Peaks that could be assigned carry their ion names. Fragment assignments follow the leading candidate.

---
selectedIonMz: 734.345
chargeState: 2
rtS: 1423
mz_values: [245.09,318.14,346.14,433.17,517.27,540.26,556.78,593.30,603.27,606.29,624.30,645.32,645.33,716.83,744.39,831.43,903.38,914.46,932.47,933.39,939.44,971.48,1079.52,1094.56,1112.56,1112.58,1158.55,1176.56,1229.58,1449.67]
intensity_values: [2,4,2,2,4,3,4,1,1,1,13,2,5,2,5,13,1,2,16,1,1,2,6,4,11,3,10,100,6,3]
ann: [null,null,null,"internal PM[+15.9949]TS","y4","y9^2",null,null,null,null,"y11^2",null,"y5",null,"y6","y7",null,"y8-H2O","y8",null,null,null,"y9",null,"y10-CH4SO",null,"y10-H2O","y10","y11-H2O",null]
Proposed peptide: GYAPM[+15.9949]TSVQNEVR
Conf.: 0.99
Mods: oxidation on M5; Calculated monoisotopic mass: 1466.6824 Da; Protein: Laminin subunit alpha-3 (Lama3, Q61789); Species: Mus musculus; Measured neutral mass: 1466.675 Da

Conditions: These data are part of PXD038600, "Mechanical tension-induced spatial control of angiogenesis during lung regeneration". Biological source: Mus musculus. Digested with trypsin. Which instrument? Q Exactive HF.